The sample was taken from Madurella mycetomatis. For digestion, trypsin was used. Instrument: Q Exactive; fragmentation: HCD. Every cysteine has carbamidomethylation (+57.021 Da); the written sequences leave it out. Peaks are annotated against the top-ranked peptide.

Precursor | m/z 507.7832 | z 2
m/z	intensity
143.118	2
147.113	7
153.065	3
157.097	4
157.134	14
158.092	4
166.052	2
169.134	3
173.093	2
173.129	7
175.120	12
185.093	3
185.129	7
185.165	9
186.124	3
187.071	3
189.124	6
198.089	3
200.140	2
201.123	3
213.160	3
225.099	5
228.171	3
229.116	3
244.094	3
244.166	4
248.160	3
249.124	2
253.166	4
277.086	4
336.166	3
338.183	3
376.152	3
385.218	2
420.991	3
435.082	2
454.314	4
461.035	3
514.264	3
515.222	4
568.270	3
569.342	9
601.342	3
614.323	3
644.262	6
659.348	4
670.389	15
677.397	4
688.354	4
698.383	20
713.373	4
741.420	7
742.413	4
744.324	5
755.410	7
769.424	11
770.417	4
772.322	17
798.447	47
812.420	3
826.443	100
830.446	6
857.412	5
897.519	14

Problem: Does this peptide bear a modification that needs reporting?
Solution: No, nothing to report.

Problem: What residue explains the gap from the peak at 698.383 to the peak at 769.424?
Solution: A difference of 71.041 is observed; it matches alanine (A), residue mass 71.037.

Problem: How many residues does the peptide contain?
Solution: 10 residues in total.

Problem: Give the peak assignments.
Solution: 157.134 [a2], 185.129 [b2], 189.124 [y2], 385.218 [b7²⁺], 454.314 [b4], 514.264 [int LRDE], 569.342 [b5], 670.389 [a6], 698.383 [b6], 769.424 [b7], 798.447 [a8], 812.420 [y8-H2O], 826.443 [b8]

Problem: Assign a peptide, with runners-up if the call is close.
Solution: ALLRDEAGVA
Reliability: 0.99
Competing matches: n/a

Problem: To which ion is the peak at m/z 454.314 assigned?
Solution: The ion at m/z 454.314 is b4, corresponding to the first 4 residues (ALLR), charge 1+.

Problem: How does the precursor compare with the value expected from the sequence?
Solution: The calculated m/z is 507.7826, so the error is +1.3 ppm.